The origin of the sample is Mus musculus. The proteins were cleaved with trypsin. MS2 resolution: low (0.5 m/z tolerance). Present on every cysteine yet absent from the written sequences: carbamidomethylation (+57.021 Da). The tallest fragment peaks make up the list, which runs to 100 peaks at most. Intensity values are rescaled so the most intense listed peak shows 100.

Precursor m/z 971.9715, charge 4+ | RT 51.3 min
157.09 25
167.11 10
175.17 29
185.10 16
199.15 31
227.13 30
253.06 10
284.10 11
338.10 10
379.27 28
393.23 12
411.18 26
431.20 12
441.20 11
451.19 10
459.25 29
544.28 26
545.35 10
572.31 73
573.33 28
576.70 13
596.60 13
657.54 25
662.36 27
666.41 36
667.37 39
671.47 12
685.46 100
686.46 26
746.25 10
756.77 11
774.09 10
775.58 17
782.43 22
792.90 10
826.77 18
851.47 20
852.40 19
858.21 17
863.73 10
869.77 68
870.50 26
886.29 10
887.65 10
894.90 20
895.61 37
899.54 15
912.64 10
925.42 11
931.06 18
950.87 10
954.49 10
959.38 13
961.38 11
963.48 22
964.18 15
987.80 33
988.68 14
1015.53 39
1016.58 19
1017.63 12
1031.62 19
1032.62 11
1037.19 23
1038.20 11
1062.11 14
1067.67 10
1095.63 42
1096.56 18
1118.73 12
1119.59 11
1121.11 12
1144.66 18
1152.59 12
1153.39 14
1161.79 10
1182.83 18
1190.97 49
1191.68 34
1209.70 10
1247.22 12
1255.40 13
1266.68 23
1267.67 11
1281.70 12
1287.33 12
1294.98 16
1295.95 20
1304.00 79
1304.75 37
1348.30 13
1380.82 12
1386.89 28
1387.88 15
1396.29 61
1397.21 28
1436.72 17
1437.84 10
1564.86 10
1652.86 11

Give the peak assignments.
175.17  y1
431.20  a4
441.20  b4-H2O
459.25  b4
544.28  a5
572.31  b5
573.33  b5 13C
666.41  y5
667.37  b6-H2O
685.46  b6
686.46  b6 13C
782.43  b7
851.47  b8-H2O
869.77  y24+++
987.80  y18++
1015.53  y8
1016.58  y8 13C
1037.19  y19++
1095.63  b10
1096.56  b10 13C
1118.73  y20++
1152.59  y9
1190.97  y22++
1191.68  y10-H2O
1209.70  y10
1255.40  y23++
1266.68  y11
1267.67  y11 13C
1304.00  y24++
1436.72  y13
1437.84  y13 13C
1564.86  y14

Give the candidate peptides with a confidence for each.
1) SFSHLLPSPEPSPEGSYVGQHSQGLGGHYADSYLKR (99%)

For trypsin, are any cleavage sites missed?
Cleavage did not occur after K35; the total is 1.